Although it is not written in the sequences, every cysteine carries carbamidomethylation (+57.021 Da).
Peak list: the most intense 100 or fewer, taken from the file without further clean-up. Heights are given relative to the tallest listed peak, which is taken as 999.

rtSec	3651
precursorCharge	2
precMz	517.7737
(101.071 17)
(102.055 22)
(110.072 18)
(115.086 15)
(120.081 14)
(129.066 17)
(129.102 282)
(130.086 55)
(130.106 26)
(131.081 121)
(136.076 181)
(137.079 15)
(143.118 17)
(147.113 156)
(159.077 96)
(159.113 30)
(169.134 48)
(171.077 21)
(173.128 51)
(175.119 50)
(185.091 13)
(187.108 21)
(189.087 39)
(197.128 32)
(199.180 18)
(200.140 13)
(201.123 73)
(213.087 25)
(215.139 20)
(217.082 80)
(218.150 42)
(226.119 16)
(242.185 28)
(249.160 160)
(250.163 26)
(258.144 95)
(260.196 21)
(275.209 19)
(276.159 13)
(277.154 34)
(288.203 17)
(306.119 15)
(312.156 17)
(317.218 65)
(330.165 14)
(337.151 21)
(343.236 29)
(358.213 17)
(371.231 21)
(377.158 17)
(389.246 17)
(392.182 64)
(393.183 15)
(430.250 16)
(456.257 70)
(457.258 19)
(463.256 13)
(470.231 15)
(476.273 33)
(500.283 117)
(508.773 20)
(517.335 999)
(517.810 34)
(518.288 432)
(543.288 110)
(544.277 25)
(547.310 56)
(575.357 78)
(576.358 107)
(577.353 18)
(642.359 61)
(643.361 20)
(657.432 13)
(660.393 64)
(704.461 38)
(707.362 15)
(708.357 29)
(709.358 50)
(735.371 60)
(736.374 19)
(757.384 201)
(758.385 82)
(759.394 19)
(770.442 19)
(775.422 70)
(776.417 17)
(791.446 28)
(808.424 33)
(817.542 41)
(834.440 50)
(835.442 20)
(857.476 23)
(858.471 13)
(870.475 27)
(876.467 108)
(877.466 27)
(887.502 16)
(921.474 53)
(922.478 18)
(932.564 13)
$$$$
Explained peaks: 102.055 -> imm. E | 129.102 -> y1-18 | 130.086 -> y1-17 | 130.106 -> y1-18 iso1 | 131.081 -> a2 | 147.113 -> y1 | 159.077 -> b2 | 258.144 -> y2-18 | 276.159 -> y2 | 312.156 -> internal TDL-18 | 330.165 -> internal TDL | 371.231 -> y3-18 | 470.231 -> b5-18 | 476.273 -> y4 | 508.773 -> parent-18^2+ | 547.310 -> y5 | 660.393 -> y6 | 775.422 -> y7 | 876.467 -> y8 | 877.466 -> y8 iso1
Proposed peptide: SATDLASLEK 99%
Theoretical neutral mass: 1033.5292 Da; Explained intensity: 23%; Cleavages seen: 7 of 9; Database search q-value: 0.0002; Neutral mass: 1033.533 Da; Stretches of unproven order: S1-A2, S7-L8

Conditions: Cleaved with trypsin. Recorded with HCD fragmentation (instrument: Orbitrap Exploris 480).